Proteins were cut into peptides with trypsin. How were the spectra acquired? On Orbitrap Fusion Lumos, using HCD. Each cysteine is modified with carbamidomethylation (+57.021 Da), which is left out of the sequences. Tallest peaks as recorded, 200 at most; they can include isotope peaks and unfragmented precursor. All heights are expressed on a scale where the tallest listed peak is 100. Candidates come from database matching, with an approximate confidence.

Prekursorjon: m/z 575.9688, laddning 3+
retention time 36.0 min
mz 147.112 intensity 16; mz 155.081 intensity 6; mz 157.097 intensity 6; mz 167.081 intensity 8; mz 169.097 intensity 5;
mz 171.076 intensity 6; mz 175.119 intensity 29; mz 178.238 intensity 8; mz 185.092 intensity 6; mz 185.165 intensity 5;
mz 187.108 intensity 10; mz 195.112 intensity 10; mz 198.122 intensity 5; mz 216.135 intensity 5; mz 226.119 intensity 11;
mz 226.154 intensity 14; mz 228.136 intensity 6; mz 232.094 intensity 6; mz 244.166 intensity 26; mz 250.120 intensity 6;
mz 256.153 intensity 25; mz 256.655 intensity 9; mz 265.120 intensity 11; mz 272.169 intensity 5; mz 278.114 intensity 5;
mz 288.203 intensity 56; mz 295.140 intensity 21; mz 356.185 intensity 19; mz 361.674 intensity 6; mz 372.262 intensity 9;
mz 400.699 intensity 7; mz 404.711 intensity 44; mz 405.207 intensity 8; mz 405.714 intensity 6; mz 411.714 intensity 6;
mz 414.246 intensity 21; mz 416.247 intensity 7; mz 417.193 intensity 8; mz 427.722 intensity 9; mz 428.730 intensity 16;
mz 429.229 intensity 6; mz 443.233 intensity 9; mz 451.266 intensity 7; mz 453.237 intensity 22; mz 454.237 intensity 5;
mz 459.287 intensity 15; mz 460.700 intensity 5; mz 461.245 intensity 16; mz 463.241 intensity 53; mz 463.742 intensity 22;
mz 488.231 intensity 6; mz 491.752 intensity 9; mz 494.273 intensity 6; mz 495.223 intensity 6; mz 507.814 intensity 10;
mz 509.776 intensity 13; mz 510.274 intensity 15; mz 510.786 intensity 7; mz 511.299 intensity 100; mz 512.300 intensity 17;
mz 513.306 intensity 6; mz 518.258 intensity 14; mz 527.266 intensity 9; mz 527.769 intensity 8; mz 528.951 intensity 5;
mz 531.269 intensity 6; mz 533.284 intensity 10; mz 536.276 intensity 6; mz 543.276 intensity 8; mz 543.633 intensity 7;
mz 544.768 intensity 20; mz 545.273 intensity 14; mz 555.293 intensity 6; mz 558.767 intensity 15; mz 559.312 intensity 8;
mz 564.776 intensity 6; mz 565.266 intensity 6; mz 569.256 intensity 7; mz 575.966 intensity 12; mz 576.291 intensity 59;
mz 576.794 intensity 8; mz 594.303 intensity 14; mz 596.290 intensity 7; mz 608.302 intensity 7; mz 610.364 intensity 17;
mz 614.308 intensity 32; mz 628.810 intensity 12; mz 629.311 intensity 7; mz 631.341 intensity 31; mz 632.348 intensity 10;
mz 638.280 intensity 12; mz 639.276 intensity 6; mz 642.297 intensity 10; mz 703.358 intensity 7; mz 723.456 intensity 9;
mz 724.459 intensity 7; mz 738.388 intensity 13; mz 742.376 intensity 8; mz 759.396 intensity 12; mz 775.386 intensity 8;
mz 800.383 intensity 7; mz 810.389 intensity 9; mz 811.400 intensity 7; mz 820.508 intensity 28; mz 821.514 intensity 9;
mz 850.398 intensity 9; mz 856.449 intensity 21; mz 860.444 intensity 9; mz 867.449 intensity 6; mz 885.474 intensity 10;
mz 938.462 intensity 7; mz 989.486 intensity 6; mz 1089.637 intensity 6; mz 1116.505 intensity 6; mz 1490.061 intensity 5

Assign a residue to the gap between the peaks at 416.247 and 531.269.
The separation is 115.022, consistent with aspartate (D) at residue mass 115.027.

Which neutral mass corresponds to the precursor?
With 1.00728 as the proton mass, (m/z − 1.00728) × 3 = 1724.885 Da.

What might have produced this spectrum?
MRKDT[Phospho]PPPLVPPAAR
Match confidence: 99%

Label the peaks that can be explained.
y1 (175.12), y5++ (256.15), y5++ M+1 (256.66), b6-H3PO4++ (356.19), b7-H3PO4++ (404.71), y4 (414.25), b3 (416.25), b8-H3PO4++ (453.24), y9++ (459.29), y5-NH3 (494.27), y10++ (507.81), b9-H3PO4++ (509.78), b9-H3PO4++ M+1 (510.27), y5 (511.30), y5 M+1 (512.30), y5 M+2 (513.31), b4 (531.27), b9++ (558.77), b10-H3PO4++ (559.31), p+++ (575.97), b10++ (608.30), y6 (610.36), b5-H3PO4 (614.31), y7 (723.46), y7 M+1 (724.46), y8 (820.51), y8 M+1 (821.51)

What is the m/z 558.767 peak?
Identity of m/z 558.767: b9++ - the first 9 residues (MRKDTPPPL), charge 2+.

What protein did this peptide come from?
Methylosome protein WDR77 (Wdr77, Q99J09), residues 1 to 15.